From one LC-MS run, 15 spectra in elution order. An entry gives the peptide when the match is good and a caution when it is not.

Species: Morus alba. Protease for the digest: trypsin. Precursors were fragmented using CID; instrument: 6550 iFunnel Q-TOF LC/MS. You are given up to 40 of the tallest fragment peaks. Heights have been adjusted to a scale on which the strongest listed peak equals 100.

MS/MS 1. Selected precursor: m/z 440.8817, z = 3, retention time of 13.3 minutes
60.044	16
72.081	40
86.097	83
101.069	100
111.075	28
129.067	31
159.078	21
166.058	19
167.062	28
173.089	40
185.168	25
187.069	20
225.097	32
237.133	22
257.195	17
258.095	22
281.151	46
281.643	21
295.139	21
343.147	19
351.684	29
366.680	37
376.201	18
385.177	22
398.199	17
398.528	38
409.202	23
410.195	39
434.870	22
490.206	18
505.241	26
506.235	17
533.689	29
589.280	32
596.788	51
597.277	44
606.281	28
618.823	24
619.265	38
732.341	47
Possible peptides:
* GASHHVLDEAD[Methyl]R, probability 0.15
* GASHHVLDE[Methyl]ADR, probability 0.10
* anything else, probability 0.75
The doubt is over which residue is modified.
Peak assignments, taking the likeliest candidate: imm. S (60.044); imm. V (72.081); imm. L/I (86.097); b2 (129.067); b7^2+ (351.684); y6^2+ (366.680); b8^2+ (409.202); p-H2O^3+ (434.870); b6 (589.280); y10^2+ (596.788); y5 (619.265); y6 (732.341)

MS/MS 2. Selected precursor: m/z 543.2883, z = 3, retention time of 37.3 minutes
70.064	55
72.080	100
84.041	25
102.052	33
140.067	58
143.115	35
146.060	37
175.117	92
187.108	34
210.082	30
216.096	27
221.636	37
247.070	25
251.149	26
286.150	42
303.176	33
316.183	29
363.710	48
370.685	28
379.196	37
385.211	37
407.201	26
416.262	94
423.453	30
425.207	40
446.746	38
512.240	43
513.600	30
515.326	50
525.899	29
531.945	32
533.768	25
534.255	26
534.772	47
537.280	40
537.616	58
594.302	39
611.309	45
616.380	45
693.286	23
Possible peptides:
* PNNVSVEGSQTVIQR, probability 0.99
Source protein: Stilbene synthase 4 (STS4, A0A1B2LQU7)
Peak assignments: imm. P (70.064); imm. V (72.080); y1 (175.117); internal-VS (187.108); internal-SQ (216.096); y2-NH3 (286.150); y2 (303.176); y6-H2O^2+ (363.710); b4-H2O (407.201); y3 (416.262); b4 (425.207); b5 (512.240); y4 (515.326); p-H2O^3+ (537.280); p-NH3^3+ (537.616); b6 (611.309); y5 (616.380)

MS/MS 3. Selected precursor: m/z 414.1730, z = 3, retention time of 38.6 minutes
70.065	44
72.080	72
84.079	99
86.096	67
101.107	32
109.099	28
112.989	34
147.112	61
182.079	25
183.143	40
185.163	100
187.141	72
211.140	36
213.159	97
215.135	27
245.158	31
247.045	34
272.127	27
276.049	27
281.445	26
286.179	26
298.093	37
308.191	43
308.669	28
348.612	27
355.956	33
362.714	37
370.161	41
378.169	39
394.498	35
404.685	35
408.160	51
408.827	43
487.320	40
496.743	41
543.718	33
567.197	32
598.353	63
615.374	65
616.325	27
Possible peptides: unassigned

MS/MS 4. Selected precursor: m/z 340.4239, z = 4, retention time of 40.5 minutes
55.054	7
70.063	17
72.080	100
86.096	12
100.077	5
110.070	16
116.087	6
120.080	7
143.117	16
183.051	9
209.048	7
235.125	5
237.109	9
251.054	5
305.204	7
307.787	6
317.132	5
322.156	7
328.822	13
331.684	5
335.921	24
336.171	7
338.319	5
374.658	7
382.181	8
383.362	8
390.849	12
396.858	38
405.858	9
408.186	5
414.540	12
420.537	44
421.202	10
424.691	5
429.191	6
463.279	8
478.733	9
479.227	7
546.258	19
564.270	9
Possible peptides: not identified

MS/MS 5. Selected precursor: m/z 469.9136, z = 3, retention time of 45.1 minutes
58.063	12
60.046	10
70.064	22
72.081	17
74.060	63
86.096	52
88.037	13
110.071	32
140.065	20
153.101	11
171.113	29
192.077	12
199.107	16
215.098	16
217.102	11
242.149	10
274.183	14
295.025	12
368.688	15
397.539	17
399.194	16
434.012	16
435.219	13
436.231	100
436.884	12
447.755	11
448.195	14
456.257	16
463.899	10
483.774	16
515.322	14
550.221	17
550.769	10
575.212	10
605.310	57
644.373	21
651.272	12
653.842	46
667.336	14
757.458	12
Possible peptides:
* TPS[Formyl]EAHLEQIVR, probability 0.85
* anything else, probability 0.15
Source protein: Acetolactate synthase (L484_001099, W9R5V6)
Peak assignments: imm. P (70.064); imm. V (72.081); a1 (74.060); imm. L/I (86.096); imm. H (110.071); a2 (171.113); b2 (199.107); internal-QI (242.149); y2 (274.183); y11^3+ (436.231); y7^2+ (447.755); y4 (515.322); internal-PS[Formyl]EAH (550.221); y10^2+ (605.310); y5 (644.373); b6 (651.272); y11^2+ (653.842); y6 (757.458)

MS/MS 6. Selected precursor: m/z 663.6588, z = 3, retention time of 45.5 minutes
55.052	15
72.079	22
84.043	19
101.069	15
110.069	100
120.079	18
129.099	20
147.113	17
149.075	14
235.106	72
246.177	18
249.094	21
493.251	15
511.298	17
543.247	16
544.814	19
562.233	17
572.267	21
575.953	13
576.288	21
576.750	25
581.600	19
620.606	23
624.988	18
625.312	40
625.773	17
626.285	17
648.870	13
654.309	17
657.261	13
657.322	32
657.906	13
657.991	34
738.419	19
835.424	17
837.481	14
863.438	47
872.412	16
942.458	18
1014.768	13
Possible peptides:
* DFGEDHEALHVVQQHVK via the M+1 peak, probability 0.40
* anything else, probability 0.60
Peak assignments: imm. V (72.079); imm. E-H2O (84.043); imm. Q (101.069); imm. H (110.069); imm. F (120.079); y1 (147.113); a2 (235.106); y2 (246.177); internal-VQQH (493.251); y4 (511.298); b11^2+ (625.773); p-H2O^3+ (657.322); y6 (738.419); y7 (837.481); y15^2+ (863.438)

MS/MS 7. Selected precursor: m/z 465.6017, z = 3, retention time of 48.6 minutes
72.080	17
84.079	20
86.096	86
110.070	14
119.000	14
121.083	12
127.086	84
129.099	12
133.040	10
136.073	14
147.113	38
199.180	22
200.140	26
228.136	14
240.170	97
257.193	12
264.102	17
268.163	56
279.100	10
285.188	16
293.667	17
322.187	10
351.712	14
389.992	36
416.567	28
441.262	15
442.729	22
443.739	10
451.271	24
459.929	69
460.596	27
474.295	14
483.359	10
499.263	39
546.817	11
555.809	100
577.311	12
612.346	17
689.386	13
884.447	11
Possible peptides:
* K[Carbamyl]LILAHDIATEK, probability 0.85
* anything else, probability 0.15
Peak assignments: imm. K-NH3 (84.079); imm. L/I (86.096); imm. H (110.070); y1 (147.113); a2 (257.193); b2-NH3 (268.163); b2 (285.188); internal-LAH (322.187); b6-NH3^2+ (351.712); y8^2+ (442.729); p-NH3^3+ (459.929); b8^2+ (474.295); y9^2+ (499.263); y10-H2O^2+ (546.817); y10^2+ (555.809); y11^2+ (612.346); y8 (884.447)

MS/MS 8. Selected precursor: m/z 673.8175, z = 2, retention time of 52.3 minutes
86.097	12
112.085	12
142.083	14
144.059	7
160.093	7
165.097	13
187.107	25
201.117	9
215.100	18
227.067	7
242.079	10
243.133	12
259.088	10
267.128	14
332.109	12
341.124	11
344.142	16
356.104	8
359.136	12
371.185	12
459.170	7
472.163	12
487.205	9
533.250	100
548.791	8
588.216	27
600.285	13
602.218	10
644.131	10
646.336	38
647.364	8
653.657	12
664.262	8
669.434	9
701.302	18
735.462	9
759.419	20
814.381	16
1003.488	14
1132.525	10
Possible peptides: no reliable match

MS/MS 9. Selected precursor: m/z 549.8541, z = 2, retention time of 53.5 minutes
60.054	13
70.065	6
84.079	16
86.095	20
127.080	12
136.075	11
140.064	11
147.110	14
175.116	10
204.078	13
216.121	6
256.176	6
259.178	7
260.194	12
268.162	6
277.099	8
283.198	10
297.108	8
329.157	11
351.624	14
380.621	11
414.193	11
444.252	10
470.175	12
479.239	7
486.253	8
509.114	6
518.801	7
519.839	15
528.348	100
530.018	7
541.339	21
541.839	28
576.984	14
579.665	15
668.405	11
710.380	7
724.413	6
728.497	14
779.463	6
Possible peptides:
* ALADLALK[Carbamyl]LK, probability 0.30
* anything else, probability 0.70
Peak assignments: imm. L/I (86.095); y1 (147.110); y2 (260.194); p-NH3^2+ (541.339); p-NH3^2+ isotope (541.839); b7 (668.405); y6 (728.497)

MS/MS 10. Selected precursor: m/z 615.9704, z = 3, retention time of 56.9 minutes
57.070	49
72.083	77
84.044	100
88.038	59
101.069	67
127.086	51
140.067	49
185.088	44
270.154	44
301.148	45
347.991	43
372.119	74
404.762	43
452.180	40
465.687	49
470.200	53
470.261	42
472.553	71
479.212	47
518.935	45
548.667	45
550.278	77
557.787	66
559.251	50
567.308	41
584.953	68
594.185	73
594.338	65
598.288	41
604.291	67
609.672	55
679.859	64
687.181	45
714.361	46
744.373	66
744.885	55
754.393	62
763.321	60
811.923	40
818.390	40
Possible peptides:
* ETQEMIDFAAK[Carbamyl]HNIR, probability 0.30
* anything else, probability 0.70
Peak assignments: imm. E-H2O (84.044); imm. D (88.038); y4^2+ (270.154); y9^2+ (557.787); y11^2+ (679.859); y12^2+ (744.373)

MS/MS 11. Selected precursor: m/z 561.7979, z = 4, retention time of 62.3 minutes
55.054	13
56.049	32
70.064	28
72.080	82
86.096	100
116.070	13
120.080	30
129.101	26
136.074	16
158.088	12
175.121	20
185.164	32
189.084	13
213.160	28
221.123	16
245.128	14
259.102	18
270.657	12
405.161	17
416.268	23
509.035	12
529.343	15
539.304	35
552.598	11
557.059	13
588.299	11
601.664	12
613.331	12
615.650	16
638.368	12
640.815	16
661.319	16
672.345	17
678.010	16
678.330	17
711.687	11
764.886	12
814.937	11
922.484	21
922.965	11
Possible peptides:
* LVSTSEVILPNSENTVGGHLR with a sodium ion in place of a proton (+21.982 Da) (unlocalised), probability 0.40
* anything else, probability 0.60
Peak assignments: imm. P (70.064); imm. V (72.080); imm. L/I (86.096); y1 (175.121); a2 (185.164); b2 (213.160); internal-STSE (405.161); y5 (539.304); y6 (638.368); y19^3+ (678.010); y14^2+ (764.886); y17^2+ (922.484)

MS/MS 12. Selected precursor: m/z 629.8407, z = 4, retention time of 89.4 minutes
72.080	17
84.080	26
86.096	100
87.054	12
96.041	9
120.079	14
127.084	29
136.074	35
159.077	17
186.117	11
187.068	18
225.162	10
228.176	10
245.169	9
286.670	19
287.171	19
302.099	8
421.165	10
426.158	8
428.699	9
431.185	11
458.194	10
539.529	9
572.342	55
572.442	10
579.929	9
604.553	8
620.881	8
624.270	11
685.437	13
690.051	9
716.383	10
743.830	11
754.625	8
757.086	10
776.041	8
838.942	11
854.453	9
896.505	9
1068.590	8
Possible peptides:
* GEDFYLVLSHNQLSGK[Carbamyl]IPASLGK, probability 0.35
* anything else, probability 0.65
Peak assignments: imm. V (72.080); imm. K-NH3 (84.080); imm. L/I (86.096); imm. N (87.054); imm. F (120.079); imm. Y (136.074); a2 (159.077); b2 (187.068); y6^2+ (286.670); b3 (302.099); y6 (572.342); y7 (685.437); y19^3+ (690.051); y17^2+ (896.505)

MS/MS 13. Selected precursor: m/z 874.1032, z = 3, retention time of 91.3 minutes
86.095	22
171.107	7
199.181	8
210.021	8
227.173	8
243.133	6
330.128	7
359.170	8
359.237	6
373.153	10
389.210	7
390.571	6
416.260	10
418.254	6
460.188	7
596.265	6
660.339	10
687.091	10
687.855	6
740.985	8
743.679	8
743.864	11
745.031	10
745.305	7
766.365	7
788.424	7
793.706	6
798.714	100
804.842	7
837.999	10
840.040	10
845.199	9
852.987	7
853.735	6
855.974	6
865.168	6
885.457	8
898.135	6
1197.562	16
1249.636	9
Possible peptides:
* ILPADSEHSAIFQC[Carbamidomethyl]IQGLSDGALR with a sodium ion in place of a proton (+21.982 Da); the site is not settled, probability 0.40
* anything else, probability 0.60
Peak assignments: imm. L/I (86.095); a2 (199.181); b2 (227.173); y3 (359.237); y4 (416.260); y8 (788.424); y22^2+ (1197.562)

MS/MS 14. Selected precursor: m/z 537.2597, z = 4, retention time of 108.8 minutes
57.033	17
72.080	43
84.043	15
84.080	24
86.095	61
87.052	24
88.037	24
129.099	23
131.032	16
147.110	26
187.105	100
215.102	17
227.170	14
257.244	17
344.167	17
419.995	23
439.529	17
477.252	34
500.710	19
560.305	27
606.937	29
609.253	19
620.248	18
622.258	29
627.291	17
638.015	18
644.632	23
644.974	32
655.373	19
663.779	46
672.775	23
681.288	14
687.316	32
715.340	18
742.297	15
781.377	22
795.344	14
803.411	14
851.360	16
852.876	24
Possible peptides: unknown

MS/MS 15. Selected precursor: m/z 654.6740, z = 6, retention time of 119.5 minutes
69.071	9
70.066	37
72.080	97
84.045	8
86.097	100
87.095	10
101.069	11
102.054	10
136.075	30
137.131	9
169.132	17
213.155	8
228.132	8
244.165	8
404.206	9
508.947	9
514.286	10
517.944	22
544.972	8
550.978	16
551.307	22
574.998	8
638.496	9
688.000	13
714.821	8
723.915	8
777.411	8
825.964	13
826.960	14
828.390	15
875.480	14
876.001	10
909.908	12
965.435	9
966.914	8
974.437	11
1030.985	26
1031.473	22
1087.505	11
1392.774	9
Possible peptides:
* VPVLVHHDKPLAESQVILEYIDETWENYPILPK, carrying a potassium ion in place of a proton (+37.956 Da) at an undetermined site, probability 0.40
* anything else, probability 0.60
Peak assignments: imm. P (70.066); imm. V (72.080); imm. E-H2O (84.045); imm. L/I (86.097); imm. Q (101.069); imm. E (102.054); imm. Y (136.075); a2 (169.132); internal-QV (228.132); y2 (244.165); b15^3+ (550.978); b15^3+ isotope (551.307); b15^2+ (825.964); y13^2+ (828.390); b16^2+ (875.480); y14^2+ (909.908); y15-H2O^2+ (965.435); y15^2+ (974.437); y16^2+ (1030.985); y17^2+ (1087.505)